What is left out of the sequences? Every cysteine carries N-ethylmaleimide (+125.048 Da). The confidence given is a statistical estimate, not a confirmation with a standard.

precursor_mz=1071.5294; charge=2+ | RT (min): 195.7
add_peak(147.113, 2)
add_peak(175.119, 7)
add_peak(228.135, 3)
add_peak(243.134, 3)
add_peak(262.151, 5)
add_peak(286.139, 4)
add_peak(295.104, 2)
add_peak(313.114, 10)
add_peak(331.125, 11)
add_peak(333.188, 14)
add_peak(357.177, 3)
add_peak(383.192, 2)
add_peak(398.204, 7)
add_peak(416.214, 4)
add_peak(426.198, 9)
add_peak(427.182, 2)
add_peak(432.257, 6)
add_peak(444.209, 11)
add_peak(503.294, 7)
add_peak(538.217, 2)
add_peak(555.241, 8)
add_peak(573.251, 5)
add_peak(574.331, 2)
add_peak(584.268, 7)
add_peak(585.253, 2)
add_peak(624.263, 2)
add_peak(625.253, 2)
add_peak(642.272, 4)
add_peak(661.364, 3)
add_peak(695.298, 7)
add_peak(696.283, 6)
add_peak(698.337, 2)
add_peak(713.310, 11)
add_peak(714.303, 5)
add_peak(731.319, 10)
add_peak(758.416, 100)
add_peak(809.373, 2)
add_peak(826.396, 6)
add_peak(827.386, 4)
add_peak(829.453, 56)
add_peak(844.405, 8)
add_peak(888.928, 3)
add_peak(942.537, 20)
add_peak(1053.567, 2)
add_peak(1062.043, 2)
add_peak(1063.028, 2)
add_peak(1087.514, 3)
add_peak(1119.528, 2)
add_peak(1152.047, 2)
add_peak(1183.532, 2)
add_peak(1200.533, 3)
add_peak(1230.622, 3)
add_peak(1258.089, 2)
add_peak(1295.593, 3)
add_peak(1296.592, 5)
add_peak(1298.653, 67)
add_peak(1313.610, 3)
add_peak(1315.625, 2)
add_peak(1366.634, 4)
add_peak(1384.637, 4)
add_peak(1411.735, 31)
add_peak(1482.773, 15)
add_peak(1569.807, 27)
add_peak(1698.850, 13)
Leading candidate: ESNLESAICQLAPSAAVASR (confidence 0.99)
Elemental formula: C89H148N26O33S; Calculated mass: 2141.0423 Da; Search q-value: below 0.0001; Observed mass: 2141.044 Da; Order taken from the database: E1-N3, C9-Q10
Fragment assignments:
175.119  y1+
228.135  internal-NL
243.134  internal-LE
262.151  y2+
313.114  b3-H2O+
331.125  b3+
333.188  y3+
357.177  internal-NLE
416.214  a4+
426.198  b4-H2O+
427.182  b4-NH3+
432.257  y4+
444.209  b4+
503.294  y5+
555.241  b5-H2O+
573.251  b5+
574.331  y6+
642.272  b6-H2O+
661.364  y7+
713.310  b7-H2O+
731.319  b7+
758.416  y8+
826.396  b8-H2O+
827.386  b8-NH3+
829.453  y9+
844.405  b8+
942.537  y10+
1053.567  y11-NH3+
1295.593  b11-H2O+
1296.592  b11-H2O+ isotope
1298.653  y12+
1313.610  b11+
1366.634  b12-H2O+
1384.637  b12+
1411.735  y13+
1482.773  y14+
1569.807  y15+
1698.850  y16+

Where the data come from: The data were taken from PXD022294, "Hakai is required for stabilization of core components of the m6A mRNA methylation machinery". Sampled organism(s): Drosophila melanogaster. Sample conditions: strain: S2R+; material: cells; genotype: control knockdown (lacZ dsRNA). The peptides result from digestion with trypsin. Instrument: Q Exactive Plus, HCD.